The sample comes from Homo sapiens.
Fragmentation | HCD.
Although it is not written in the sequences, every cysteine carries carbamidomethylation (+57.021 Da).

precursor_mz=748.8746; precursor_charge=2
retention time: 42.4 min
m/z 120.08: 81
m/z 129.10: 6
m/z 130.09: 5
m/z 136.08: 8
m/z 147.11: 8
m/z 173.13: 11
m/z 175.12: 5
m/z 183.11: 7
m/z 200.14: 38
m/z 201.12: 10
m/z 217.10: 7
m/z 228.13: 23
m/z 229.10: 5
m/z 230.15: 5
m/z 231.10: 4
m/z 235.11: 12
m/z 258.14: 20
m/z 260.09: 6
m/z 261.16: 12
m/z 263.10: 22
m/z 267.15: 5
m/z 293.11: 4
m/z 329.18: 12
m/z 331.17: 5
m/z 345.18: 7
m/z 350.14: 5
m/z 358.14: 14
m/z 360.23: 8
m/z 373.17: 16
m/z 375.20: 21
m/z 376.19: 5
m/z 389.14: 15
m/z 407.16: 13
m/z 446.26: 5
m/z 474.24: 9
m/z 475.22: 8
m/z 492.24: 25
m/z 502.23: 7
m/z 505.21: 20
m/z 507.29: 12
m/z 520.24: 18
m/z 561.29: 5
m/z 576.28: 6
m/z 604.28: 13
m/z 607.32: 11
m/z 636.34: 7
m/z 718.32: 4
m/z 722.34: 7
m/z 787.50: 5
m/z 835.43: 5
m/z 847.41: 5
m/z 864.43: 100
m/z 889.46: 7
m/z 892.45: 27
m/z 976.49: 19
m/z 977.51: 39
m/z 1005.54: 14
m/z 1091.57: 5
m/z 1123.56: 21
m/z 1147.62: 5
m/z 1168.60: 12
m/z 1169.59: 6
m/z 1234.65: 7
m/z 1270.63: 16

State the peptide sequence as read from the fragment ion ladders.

For the precursor at m/z 748.8746 in charge state 2+, the neutral mass is 1495.735 Da.

Here is the y series, read from the C-terminus and starting from water plus a proton (19.018):
y1 147.11: +128.09 = K
y2 261.16: +114.05 = N
y3 360.23: +99.07 = V
y4 507.29: +147.06 = F
y5 636.34: +129.05 = E
y7 864.43: +228.09 = maybe M + P, or N + N; order not shown
y8 977.51: +113.08 = L/I
y10 1147.62: +170.11 = maybe A + V, or G + L/I; order not shown
y11 1234.65: +87.03 = S
Remaining mass between the last y ion and MH+: 262.09 = maybe D + F, or M + M; order not shown

With a proton (1.007) as the starting point, the b ladder from the N-terminus reads:
b2 263.10: +262.09 = maybe D + F, or M + M; order not shown
b3 350.14: +87.04 = S
b4 407.16: +57.02 = G
b5 520.24: +113.08 = L/I

Partial sequence: {262.09}SGLL{228.09}EFVNK. Leu and Ile weigh the same, so both are written L.

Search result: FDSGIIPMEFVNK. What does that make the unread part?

FD weighs 262.095, for the gap of 262.09.
PM weighs 228.093, for the gap of 228.09.
Its calculated mass is 1495.738 Da, and the precursor gives 1495.735.

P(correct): 99%
Fragment assignments: {"147.11": "y(1)", "261.16": "y(2)", "360.23": "y(3)", "507.29": "y(4)", "636.34": "y(5)", "864.43": "y(7)", "977.51": "y(8)", "1147.62": "y(10)", "1234.65": "y(11)", "263.10": "b(2)", "350.14": "b(3)", "407.16": "b(4)", "520.24": "b(5)", "129.10": "y(1)-H2O", "130.09": "y(1)-NH3", "847.41": "y(7)-NH3", "389.14": "b(4)-H2O", "502.23": "b(5)-H2O", "235.11": "a(2)", "492.24": "a(5)", "229.10": "int(PM)", "258.14": "int(SGI)", "260.09": "int(DSG)", "358.14": "int(PME)", "373.17": "int(DSGI)", "376.19": "int(EFV)", "505.21": "int(PMEF)", "604.28": "int(PMEFV)", "718.32": "int(PMEFVN)", "120.08": "imm(F)"}